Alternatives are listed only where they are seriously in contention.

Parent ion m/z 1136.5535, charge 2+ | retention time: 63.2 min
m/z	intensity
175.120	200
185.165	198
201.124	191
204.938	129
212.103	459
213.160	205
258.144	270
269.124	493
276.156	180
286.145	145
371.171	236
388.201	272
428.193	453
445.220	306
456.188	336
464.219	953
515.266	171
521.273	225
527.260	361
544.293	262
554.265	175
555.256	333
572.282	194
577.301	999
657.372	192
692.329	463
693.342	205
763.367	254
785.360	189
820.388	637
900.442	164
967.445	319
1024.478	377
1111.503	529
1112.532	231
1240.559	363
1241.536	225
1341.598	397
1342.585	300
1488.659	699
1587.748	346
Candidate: LVGPNGFVFTESGFGADIGMEK
Confidence in the match: near certain
Modifications: none
Chemical formula: C103H154N24O32S
Explained intensity: 63%
Backbone bonds with an ion: 14 of 21
Observed mass: 2271.092 Da
Order not shown by the fragments: L1-V2, G3-F7, G19-M20, E21-K22
Peaks accounted for:
ion	m/z
a2	185.17
internal PN	212.10
b2	213.16
y2-H2O	258.14
internal GPN	269.12
y2	276.16
y4	464.22
b6-NH3	521.27
y5	577.30
y6	692.33
y7	763.37
y15-H2O²⁺	785.36
y8	820.39
y9	967.45
y10	1024.48
y11	1111.50
y12	1240.56
y13	1341.60
y14	1488.66
y15	1587.75

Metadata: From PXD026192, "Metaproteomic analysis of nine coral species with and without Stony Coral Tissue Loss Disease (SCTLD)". Metaproteomic survey of the coral holobiont in nine reef-building coral species sampled as apparently healthy colonies or colonies with Stony Coral Tissue Loss Disease (SCTLD), to find molecular traits of disease progression shared across species. The runs here cover six species. Sample conditions: organism: Dichocoenia stokesii; material: coral nubbin (tissue with skeleton). Digestion was done with trypsin. Acquisition instrument: Orbitrap Fusion Lumos.